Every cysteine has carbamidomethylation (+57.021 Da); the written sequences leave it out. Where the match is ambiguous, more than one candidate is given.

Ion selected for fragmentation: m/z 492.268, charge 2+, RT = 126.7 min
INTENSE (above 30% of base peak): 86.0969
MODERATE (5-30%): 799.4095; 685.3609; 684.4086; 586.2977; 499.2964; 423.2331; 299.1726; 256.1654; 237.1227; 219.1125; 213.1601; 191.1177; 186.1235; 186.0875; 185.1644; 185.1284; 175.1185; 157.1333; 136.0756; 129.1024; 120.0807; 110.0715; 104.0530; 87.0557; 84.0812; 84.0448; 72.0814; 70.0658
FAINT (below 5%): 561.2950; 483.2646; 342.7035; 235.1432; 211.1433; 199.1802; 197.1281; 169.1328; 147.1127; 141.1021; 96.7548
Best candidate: LANVYFTR (secure, 99%)
Mods: none; Elemental formula: C46H70N12O12; Matched intensity: 62%; Backbone bonds with an ion: 5 of 7; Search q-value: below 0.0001; Stretches of unproven order: L1-A2, F6-T7
Annotation: 72.0814: imm(V); 86.0969: imm(L/I); 87.0557: imm(N); 120.0807: imm(F); 136.0756: imm(Y); 157.1333: a2; 175.1185: y1; 185.1284: b2; 186.0875: int AN; 299.1726: b3; 423.2331: y3; 483.2646: prec-H2O(2+); 561.2950: b5; 586.2977: y4; 685.3609: y5; 799.4095: y6

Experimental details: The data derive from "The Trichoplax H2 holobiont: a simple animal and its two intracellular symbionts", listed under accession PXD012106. Species: Trichoplax sp. H2. Sample details: material: whole animals. Digested with trypsin. Recorded with HCD fragmentation (instrument: Q Exactive).